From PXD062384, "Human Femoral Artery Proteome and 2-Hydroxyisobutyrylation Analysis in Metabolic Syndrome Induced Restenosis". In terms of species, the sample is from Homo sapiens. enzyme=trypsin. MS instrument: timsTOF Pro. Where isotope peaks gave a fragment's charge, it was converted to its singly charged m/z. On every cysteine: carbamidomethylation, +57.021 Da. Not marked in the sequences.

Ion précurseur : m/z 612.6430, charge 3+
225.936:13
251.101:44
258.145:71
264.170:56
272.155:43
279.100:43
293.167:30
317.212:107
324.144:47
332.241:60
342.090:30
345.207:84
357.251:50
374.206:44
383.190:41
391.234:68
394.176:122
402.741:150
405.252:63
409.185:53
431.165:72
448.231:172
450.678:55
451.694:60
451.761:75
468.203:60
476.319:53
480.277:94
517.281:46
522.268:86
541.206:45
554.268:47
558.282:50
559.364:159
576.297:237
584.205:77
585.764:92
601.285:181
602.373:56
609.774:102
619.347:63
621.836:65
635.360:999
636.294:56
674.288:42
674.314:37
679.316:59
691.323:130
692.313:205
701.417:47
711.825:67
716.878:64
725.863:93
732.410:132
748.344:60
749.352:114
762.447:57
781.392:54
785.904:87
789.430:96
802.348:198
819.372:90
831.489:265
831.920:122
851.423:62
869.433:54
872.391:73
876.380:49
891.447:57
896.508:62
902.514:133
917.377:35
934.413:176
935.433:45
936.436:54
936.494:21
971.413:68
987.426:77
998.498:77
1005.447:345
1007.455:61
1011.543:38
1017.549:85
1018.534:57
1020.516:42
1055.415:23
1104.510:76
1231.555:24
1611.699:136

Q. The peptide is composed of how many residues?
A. The peptide has 15 residues.

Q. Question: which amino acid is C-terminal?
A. R, that is, arginine.

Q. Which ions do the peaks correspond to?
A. 448.231: y(3) | 576.297: y(4) | 691.323: y(5) | 819.372: y(6) | 934.413: y(7) | 1005.447: y(8) | 1104.510: y(9) | 601.285: y(10)^2 | 391.234: b(3) | 522.268: b(4) | 635.360: b(5) | 732.410: b(6) | 831.489: b(7) | 902.514: b(8) | 451.761: b(8)^2 | 1017.549: b(9) | 558.282: y(4)-H2O | 674.288: y(5)-NH3 | 802.348: y(6)-NH3 | 917.377: y(7)-NH3 | 987.426: y(8)-H2O | 374.206: b(3)-NH3 | 264.170: a(2) | 383.190: int(PVAD) | 394.176: int(YVM)

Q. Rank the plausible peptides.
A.
#1 KYVMLPVADQDQCIR	0.99